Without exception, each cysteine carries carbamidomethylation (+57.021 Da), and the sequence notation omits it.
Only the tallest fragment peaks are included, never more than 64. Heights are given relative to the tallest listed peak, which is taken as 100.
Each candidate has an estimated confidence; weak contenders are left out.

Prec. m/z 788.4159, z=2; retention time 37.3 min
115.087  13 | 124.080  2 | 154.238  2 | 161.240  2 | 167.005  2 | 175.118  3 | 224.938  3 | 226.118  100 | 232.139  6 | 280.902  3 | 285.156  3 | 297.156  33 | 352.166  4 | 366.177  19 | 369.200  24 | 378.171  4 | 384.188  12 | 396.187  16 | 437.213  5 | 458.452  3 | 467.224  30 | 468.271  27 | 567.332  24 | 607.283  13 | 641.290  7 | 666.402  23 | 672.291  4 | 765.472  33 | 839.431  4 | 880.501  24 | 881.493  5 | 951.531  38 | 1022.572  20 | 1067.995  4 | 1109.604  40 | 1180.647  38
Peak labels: 175.118 is y1; 232.139 is y2; 369.200 is y3; 468.271 is y4; 567.332 is y5; 666.402 is y6; 765.472 is y7; 880.501 is y8; 951.531 is y9; 1022.572 is y10; 1109.604 is y11; 1180.647 is y12; 396.187 is b4; 467.224 is b5; 378.171 is b4-18; 607.283 is b7-18; 226.118 is int PQ; 297.156 is int APQ; 384.188 is int PQAS
Ranking:
1. [Acetyl]-GAPQASAADVVVVHGR	confident
Modifications: acetylation on the N-terminus
Error: +0.5 ppm
Share of listed intensity explained: 86%
From protein: 3-ketoacyl-CoA thiolase, peroxisomal (ACAA1, P09110)
Position in protein: 29-44
Measured neutral mass: 1574.817 Da

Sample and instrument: The sample was prepared from Homo sapiens. The spectra were recorded with HCD fragmentation.